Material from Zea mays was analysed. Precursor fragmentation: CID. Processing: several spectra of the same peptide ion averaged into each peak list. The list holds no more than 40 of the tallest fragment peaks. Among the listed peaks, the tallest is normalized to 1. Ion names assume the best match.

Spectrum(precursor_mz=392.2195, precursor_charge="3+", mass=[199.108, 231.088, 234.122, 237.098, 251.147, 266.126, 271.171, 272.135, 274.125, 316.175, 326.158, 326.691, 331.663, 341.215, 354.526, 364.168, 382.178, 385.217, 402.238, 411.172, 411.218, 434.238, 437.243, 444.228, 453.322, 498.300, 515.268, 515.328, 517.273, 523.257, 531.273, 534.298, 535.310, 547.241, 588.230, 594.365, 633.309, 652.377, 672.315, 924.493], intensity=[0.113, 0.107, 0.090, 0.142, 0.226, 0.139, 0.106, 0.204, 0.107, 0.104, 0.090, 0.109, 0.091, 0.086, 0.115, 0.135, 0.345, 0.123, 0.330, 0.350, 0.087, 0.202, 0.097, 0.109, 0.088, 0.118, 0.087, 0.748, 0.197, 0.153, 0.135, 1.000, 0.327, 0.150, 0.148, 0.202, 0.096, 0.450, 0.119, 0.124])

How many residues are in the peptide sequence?
It has 11 residues.

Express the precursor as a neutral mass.
Take the m/z, subtract 1.00728, multiply what remains by 3, and you get 1173.637 Da.

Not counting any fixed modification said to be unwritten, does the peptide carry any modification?
No.

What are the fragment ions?
y3 +LNR 402.238; y4 +L 515.328; y5 +H 652.377; y5^2+ 326.691; y8^2+ +SGA 434.238; y9 +G 924.493; y10^2+ +H 531.273; y10^3+ 354.526; b2 +IH 251.147; b6 523.257; y2-NH3 272.135; y3-NH3 385.217; y4-NH3 498.300; GAH internal 266.126; LLN internal 341.215

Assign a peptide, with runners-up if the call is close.
IHGSGAHLLNR
Confidence: high
Close rivals: none in contention